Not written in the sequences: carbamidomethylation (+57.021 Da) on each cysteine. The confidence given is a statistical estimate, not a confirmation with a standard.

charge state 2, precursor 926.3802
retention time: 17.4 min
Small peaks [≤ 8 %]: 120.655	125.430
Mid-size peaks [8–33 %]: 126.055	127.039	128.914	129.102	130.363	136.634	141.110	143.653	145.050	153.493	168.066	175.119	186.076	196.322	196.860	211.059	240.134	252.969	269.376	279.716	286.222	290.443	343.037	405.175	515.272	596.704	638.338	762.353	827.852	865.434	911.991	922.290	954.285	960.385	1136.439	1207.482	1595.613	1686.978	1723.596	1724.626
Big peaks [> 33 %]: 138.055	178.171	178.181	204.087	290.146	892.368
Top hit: KEEEEAEDKEDDDDR
Match confidence: probable, 90%
Close rivals: n/a
Mods: none; Elemental formula: C71H110N20O38; Calculated monoisotopic mass: 1850.7290 Da; Explained intensity: 23%; Observed mass: 1850.746 Da; Order not fixed by the main ion series: K1-E5, E7-D8, K9-D12
Fragment annotation:
  175.12 y1
  240.13 b2-H2O
  290.15 y2
  405.18 y3
  892.37 y7
  960.39 b8
  1136.44 y9
  1207.48 y10

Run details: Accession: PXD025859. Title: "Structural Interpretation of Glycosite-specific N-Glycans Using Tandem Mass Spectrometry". Recorded for this sample: organism: Mus musculus; material: brain; treatment: hexosaminidase. Protease for the digest: trypsin. Instrument = Orbitrap Fusion Lumos; fragmentation = HCD.